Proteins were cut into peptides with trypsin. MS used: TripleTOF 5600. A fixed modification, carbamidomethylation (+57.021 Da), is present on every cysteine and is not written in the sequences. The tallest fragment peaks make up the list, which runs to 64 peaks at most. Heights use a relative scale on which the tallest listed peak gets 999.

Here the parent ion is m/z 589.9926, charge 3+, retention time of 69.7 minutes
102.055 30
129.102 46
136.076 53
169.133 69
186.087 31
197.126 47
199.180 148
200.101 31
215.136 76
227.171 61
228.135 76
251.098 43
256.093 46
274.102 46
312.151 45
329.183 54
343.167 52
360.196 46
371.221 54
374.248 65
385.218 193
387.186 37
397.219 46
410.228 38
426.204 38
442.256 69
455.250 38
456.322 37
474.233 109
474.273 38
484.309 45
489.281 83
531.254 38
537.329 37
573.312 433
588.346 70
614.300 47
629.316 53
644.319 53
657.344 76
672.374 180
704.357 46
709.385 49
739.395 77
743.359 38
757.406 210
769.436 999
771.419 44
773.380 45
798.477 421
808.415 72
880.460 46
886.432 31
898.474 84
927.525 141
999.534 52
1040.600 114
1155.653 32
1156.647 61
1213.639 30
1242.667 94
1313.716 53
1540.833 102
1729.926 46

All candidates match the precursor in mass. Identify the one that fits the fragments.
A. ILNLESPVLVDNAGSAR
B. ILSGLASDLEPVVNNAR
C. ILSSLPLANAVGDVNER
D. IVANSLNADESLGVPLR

B, i.e. ILSGLASDLEPVVNNAR. b and y ions matched: 1 for A, 12 for B, 1 for C and 1 for D.

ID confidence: 99%
Peaks accounted for: 102.055 [immonium E], 169.133 [int PV-CO], 186.087 [int NA], 197.126 [int PV], 199.180 [a2], 227.171 [b2], 256.093 [int ASD-H2O], 274.102 [int ASD], 329.183 [int SGLA], 343.167 [y3-NH3], 360.196 [y3], 385.218 [y7²⁺], 387.186 [int LASD], 474.233 [y4], 484.309 [b5], 537.329 [b6-H2O], 573.312 [y5], 672.374 [y6], 739.395 [b8-H2O], 757.406 [b8], 769.436 [y7], 880.460 [y8-H2O], 898.474 [y8], 999.534 [b10], 1213.639 [y11]